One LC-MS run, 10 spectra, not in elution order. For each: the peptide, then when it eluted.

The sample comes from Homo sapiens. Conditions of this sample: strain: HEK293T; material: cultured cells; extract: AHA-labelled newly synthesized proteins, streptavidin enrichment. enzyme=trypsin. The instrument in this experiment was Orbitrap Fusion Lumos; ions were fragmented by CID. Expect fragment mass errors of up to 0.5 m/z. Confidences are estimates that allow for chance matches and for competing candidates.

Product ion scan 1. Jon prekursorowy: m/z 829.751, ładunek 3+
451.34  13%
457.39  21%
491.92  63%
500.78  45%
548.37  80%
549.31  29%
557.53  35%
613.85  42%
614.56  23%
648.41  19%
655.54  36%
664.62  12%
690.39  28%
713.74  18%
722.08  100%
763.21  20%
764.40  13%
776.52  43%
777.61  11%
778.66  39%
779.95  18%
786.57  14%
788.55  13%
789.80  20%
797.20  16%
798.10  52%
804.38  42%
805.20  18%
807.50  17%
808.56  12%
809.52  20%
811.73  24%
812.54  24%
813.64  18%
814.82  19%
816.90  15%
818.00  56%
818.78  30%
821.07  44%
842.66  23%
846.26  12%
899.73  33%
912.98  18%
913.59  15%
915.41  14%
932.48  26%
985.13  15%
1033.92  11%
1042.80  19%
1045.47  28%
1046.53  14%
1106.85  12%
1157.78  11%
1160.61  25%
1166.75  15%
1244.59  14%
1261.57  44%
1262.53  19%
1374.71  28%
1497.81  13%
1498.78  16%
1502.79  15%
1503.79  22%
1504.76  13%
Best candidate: [TMTpro]-EDVQHSIITDLQNGNDQTR
P(correct): 0.99
Assignments: b(5)++ (457.39), b(6)++ (500.78), b(7)++ (557.53), b(8)++ (613.85), b(3) (648.41), b(9)-H2O++ (655.54), b(9)++ (664.62), y(6) (690.39), b(10)++ (722.08), b(4) (776.52), b(4) iso1 (777.61), b(11)++ (778.66), y(7) (804.38), y(7) iso1 (805.20), b(12)++ (842.66), b(13)++ (899.73), b(5) (913.59), y(8)-NH3 (915.41), y(8) (932.48), b(15)++ (985.13), b(16)++ (1042.80), y(9) (1045.47), y(9) iso1 (1046.53), b(17)++ (1106.85), y(10) (1160.61), y(11)-NH3 (1244.59), y(11) (1261.57), y(11) iso1 (1262.53), y(12) (1374.71)
RT: 17.6 min

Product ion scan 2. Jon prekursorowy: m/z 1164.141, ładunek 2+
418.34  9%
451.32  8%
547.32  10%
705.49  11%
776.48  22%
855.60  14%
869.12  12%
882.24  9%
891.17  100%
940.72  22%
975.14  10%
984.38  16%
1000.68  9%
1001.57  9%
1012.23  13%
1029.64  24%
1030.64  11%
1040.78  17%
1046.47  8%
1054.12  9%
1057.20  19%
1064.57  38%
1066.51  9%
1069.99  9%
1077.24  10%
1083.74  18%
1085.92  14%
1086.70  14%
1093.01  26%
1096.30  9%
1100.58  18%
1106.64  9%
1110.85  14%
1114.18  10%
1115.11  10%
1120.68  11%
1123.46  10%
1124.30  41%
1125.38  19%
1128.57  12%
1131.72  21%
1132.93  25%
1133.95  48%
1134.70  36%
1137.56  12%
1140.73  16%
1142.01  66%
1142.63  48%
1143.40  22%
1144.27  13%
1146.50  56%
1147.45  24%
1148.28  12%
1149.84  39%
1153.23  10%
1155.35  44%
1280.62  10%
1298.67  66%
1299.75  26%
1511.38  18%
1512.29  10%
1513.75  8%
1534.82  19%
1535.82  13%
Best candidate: [TMTpro]-LETGAPRPPATVTNAVSWR
P(correct): 0.99
Assignments: b(1) (418.34), y(4) or b(2) (547.32), b(4) (705.49), b(5) (776.48), b(6)-H2O or b(14)++ (855.60), y(17)++ or b(15)++ (891.17), b(16)++ (940.72), a(7) (1001.57), b(7) (1029.64), b(7) iso1 (1030.64), parent-H2O++ (1155.35), y(12)-H2O (1280.62), y(12) (1298.67), y(12) iso1 (1299.75), y(14)-NH3 (1534.82), y(14)-NH3 iso1 (1535.82)
RT: 32.5 min

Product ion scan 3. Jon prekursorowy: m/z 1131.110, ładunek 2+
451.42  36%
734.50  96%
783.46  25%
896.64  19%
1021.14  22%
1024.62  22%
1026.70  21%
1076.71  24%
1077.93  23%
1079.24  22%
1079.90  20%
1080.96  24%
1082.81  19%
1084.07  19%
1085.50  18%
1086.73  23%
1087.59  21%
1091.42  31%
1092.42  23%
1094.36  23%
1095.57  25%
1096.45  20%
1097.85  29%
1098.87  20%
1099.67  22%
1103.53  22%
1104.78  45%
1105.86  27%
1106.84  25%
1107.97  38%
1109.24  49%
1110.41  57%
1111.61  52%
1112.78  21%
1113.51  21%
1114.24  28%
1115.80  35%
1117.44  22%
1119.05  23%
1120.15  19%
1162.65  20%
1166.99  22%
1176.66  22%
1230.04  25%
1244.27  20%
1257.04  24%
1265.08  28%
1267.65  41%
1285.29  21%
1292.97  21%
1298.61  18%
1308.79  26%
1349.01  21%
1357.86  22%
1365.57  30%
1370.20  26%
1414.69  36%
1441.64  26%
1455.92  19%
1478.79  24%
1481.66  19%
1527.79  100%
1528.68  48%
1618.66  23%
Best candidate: [TMTpro]-DFTDIQQDFLPWK[TMTpro]
P(correct): 0.99
Assignments: y(1) (451.42), y(3) (734.50), b(4) (783.46), b(6) (1024.62), b(8) (1267.65), b(9) (1414.69), y(9) (1478.79), b(10) (1527.79), b(10) iso1 (1528.68)
RT: 119.2 min

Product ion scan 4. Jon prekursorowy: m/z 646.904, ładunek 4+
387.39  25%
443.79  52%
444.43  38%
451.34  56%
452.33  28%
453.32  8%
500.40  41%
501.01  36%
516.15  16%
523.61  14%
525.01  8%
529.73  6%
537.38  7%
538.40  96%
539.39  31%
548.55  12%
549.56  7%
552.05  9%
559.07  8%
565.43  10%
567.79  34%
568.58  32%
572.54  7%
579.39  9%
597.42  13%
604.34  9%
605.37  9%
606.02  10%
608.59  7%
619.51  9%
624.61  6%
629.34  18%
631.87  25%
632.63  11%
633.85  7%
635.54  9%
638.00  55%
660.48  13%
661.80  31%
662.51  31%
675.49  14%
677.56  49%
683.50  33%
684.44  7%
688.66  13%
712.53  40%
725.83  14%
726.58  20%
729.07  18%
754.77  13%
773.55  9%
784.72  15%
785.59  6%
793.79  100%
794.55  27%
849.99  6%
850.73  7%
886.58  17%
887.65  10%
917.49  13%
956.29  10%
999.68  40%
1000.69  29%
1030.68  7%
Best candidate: [TMTpro]-LNQLLLPLLQGPDITLSK[TMTpro]
P(correct): 0.99
Assignments: y(1) (451.34), y(2) (538.40), y(2) iso1 (539.39), y(9)++ (631.87), b(3) (660.48), b(9)++ (661.80), y(10)++ (688.66), b(11)++ (754.77), b(4) (773.55), y(12)++ (793.79), y(13)++ (849.99), b(5) (886.58), b(5) iso1 (887.65), b(6) (999.68), b(6) iso1 (1000.69)
RT: 159.4 min

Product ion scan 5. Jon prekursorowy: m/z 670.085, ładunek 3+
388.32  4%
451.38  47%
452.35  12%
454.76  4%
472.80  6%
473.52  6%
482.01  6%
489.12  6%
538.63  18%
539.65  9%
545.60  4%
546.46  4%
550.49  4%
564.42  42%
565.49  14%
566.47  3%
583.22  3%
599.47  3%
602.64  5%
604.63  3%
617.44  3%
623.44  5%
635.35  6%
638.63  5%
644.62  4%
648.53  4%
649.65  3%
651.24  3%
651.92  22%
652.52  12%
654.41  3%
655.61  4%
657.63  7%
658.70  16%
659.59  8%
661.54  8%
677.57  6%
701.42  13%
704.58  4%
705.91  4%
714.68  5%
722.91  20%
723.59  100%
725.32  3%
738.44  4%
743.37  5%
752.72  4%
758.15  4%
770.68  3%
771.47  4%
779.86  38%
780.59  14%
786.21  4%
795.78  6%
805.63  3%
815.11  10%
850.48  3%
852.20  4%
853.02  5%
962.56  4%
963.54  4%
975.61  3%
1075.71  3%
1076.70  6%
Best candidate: [TMTpro]-WALSSLLQQLLK[TMTpro]
P(correct): 0.99
Assignments: y(1) (451.38), y(1) iso1 (452.35), b(7)++ (538.63), y(2) (564.42), y(2) iso1 (565.49), y(9)-H2O++ (658.70), y(3) (677.57), b(10)++ (722.91), b(11)++ (779.86), y(4) (805.63), b(6) (962.56), b(7) (1075.71)
RT: 164.5 min

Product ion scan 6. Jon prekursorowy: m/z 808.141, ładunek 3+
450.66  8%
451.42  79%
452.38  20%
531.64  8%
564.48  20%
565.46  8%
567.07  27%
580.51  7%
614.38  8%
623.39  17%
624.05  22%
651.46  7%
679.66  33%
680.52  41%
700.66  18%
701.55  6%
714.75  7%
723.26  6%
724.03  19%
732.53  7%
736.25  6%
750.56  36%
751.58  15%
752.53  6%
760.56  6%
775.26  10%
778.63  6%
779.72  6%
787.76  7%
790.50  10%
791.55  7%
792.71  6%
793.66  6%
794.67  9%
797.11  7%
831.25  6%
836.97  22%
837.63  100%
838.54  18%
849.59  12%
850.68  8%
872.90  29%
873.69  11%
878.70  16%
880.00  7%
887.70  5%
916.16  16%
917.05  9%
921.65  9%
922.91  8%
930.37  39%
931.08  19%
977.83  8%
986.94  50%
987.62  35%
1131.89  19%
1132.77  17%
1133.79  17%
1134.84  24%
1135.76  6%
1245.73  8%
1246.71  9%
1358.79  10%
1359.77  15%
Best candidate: [TMTpro]-QLEASLDALLSQVADLK[TMTpro]
P(correct): 0.99
Assignments: y(1) (451.42), y(1) iso1 (452.38), y(2) (564.48), y(2) iso1 (565.46), b(8)++ (567.07), y(8)-H2O++ (580.51), b(9)++ (623.39), y(3) or b(10)++ (679.66), y(4)-H2O (732.53), y(4) (750.56), y(4) iso1 (751.58), b(12)-H2O++ (778.63), b(12)++ (787.76), b(13)++ (836.97), y(5) (849.59), y(5) iso1 (850.68), b(14)++ (872.90), b(15)++ (930.37), b(16)++ (986.94), b(9) (1245.73), b(10) (1358.79)
RT: 163.4 min

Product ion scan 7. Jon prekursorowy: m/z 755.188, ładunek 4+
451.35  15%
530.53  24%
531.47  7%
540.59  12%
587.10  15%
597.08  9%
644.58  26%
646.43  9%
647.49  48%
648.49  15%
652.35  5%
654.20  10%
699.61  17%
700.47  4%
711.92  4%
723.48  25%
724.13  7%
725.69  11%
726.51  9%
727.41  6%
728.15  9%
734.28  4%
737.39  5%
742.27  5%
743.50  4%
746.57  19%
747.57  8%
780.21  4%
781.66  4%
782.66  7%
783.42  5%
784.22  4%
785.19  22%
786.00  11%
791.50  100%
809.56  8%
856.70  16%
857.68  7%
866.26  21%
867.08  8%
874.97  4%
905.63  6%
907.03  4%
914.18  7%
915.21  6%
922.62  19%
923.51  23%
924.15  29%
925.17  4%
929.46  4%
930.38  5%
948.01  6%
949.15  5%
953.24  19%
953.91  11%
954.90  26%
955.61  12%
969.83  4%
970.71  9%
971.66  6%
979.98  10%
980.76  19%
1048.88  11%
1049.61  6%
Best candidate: [TMTpro]-NLNYLHLDYNFNLK[TMTpro]PVK[TMTpro]
P(correct): 0.99
Assignments: y(1) (451.35), b(6)++ (530.53), y(4)++ (540.59), b(7)++ (587.10), y(5)++ (597.08), b(8)++ (644.58), b(3) (646.43), y(3) (647.49), y(3) iso1 (648.49), y(6)++ or y(11)+++ (654.20), y(12)+++ (699.61), b(4) (809.56), b(11)++ or b(16)+++ (856.70), y(9)++ (866.26), b(5) (922.62), y(10)++ (923.51), y(11)++ (979.98), y(12)++ (1048.88)
RT: 75.3 min

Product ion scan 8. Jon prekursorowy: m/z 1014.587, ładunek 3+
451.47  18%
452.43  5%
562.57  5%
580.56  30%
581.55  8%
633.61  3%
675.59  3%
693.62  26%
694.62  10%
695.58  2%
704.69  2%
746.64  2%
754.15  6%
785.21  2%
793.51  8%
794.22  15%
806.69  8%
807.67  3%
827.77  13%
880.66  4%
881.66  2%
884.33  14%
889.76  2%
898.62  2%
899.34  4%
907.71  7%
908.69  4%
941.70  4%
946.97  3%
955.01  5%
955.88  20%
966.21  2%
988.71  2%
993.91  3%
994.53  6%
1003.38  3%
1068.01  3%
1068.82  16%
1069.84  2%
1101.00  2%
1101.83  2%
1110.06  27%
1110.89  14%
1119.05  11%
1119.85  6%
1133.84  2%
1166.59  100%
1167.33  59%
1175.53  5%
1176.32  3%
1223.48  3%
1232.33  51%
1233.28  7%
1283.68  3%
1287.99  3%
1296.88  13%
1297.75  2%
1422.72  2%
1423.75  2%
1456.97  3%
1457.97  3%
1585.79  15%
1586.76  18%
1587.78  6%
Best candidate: [TMTpro]-FLESVEGNQNYPLLLLTLLEK[TMTpro]
P(correct): 0.99
Assignments: y(1) (451.47), y(2)-H2O (562.57), y(2) (580.56), y(2) iso1 (581.55), y(3)-H2O (675.59), y(3) (693.62), b(11)++ (793.51), y(4) (806.69), y(4) iso1 (807.67), b(5) (880.66), b(5) iso1 (881.66), b(13)++ (898.62), y(5) (907.71), y(5) iso1 (908.69), b(17)-H2O++ (1110.06), b(17)++ (1119.05), y(7) (1133.84), b(18)-H2O++ or y(18)-NH3++ (1166.59), b(10) (1422.72), b(10) iso1 (1423.75), y(10) (1456.97), b(11) (1585.79), b(11) iso1 (1586.76)
RT: 170.9 min

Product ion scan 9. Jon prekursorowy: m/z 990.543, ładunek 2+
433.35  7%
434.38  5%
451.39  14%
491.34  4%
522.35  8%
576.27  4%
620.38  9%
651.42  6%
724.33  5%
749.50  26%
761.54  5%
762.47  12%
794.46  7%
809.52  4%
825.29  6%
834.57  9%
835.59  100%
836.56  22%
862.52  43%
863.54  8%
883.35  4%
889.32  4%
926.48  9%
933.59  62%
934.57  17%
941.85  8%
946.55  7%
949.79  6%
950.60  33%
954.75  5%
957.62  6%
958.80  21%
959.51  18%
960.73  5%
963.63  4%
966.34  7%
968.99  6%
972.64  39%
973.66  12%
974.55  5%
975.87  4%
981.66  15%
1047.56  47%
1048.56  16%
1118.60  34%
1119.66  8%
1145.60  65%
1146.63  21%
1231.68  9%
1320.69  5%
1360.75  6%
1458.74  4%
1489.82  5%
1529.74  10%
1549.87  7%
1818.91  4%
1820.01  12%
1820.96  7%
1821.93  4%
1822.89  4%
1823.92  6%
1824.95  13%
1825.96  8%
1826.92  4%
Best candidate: [TMTpro]-SVEEIAPDPSEAK[TMTpro]
P(correct): 0.99
Assignments: y(1)-H2O (433.35), y(1) (451.39), b(2) (491.34), y(2) (522.35), b(3) (620.38), y(3) (651.42), b(4) (749.50), a(5) (834.57), y(5) (835.59), y(5) iso1 (836.56), b(5) (862.52), b(5) iso1 (863.54), b(6) (933.59), b(6) iso1 (934.57), y(6) (950.60), parent-H2O++ (981.66), y(7) (1047.56), y(7) iso1 (1048.56), y(8) (1118.60), y(8) iso1 (1119.66), b(8) (1145.60), b(8) iso1 (1146.63), y(9) (1231.68), y(10) (1360.75), b(11) (1458.74), y(11) (1489.82), b(12) (1529.74)
RT: 18.1 min

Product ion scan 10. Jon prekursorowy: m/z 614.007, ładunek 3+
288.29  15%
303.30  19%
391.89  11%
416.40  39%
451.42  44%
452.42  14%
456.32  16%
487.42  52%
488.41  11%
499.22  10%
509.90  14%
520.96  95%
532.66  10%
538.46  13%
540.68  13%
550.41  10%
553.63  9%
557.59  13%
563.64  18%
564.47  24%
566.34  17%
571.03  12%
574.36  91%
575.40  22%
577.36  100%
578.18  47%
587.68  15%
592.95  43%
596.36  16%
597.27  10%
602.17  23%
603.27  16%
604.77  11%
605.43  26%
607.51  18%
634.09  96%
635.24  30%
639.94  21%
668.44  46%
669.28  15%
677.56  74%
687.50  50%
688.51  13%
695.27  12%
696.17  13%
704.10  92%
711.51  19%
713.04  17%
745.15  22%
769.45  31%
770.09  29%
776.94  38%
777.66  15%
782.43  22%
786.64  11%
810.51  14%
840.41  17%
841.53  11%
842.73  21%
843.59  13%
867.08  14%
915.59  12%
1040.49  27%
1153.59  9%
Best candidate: [TMTpro]-TGYGVEELISALQR
P(correct): 0.99
Assignments: y(2) (303.30), y(3) (416.40), y(4) (487.42), y(4) iso1 (488.41), b(7)++ (520.96), y(5) (574.36), y(5) iso1 (575.40), b(8)++ (577.36), b(9)++ (634.09), b(10)-H2O++ (668.44), b(10)++ (677.56), y(6) (687.50), y(6) iso1 (688.51), b(11)-H2O++ (704.10), b(11)++ (713.04), b(12)++ (769.45), b(5) (782.43), b(7) (1040.49), b(8) (1153.59)
RT: 88.3 min